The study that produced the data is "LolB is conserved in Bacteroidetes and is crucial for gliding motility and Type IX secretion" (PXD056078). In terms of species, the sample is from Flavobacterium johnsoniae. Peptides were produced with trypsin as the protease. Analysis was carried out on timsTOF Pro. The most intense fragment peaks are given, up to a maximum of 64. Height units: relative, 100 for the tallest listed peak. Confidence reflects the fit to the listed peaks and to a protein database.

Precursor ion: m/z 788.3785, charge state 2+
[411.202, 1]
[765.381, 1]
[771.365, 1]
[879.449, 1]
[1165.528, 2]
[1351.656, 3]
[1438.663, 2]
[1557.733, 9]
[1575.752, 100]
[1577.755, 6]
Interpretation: HSSVTNANGQYEIR
Confidence: probable, 90%
Calculated mass: 1574.7437 Da; Bonds covered: 4 of 13; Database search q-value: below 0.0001; From protein: Iron complex outermembrane recepter protein (SAMN05444388_104265, A0A1M5MQV2); Location: 53-66; Organism: Flavobacterium johnsoniae; Stretches of unproven order: H1-S2, S3-V4, T5-A7, G9-R14
Assignments:
[411.202, 1] <b4>
[765.381, 1] <y6>
[771.365, 1] <unassigned>
[879.449, 1] <y7>
[1165.528, 2] <unassigned>
[1351.656, 3] <y12>
[1438.663, 2] <unassigned>
[1557.733, 9] <unassigned>
[1575.752, 100] <p>
[1577.755, 6] <unassigned>